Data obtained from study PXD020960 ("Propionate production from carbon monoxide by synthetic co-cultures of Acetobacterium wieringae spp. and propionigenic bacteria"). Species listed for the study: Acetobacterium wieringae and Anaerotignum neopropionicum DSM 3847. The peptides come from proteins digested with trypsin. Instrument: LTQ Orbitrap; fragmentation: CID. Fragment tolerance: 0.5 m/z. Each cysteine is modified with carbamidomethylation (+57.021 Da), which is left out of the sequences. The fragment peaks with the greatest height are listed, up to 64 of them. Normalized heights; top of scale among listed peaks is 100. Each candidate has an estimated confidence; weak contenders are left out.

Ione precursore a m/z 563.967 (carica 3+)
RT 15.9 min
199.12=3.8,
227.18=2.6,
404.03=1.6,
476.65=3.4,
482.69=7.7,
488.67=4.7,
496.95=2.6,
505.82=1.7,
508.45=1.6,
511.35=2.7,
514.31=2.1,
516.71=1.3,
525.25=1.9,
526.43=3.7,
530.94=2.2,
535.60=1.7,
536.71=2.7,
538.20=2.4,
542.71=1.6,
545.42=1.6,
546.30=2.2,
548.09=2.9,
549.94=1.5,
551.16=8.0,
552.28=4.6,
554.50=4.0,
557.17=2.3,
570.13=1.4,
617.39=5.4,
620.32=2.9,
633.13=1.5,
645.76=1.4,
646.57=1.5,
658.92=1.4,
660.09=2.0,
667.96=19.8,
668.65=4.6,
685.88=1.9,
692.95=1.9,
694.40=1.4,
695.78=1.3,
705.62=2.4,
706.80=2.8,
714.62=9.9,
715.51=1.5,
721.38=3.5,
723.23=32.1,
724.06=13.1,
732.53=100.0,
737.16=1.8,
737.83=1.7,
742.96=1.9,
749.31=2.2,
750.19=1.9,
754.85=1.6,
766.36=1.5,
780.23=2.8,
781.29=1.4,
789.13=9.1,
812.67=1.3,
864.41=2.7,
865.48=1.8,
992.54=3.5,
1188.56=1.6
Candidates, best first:
1) LIETIKKDENNNMK	0.99
Modifications: none; Elemental formula: C71H124N20O25S; Monoisotopic mass: 1688.8767 Da; Protein: DNA-directed RNA polymerase subunit beta (rpoB, A0A1F2PEM3); Taxon: Acetobacterium wieringae; Precursor neutral mass: 1688.879 Da; Order not fixed by the main ion series: I5-K6, M13-K14
Labelled peaks: 199.12 (a2), 227.18 (b2), 496.95 (y8(2+)), 617.39 (y10(2+)), 620.32 (y5), 667.96 (y11(2+)), 706.80 (b12(2+)), 723.23 (y12-18(2+)), 732.53 (y12(2+)), 749.31 (y6), 789.13 (y13(2+)), 864.41 (y7), 865.48 (y7 13C), 992.54 (y8)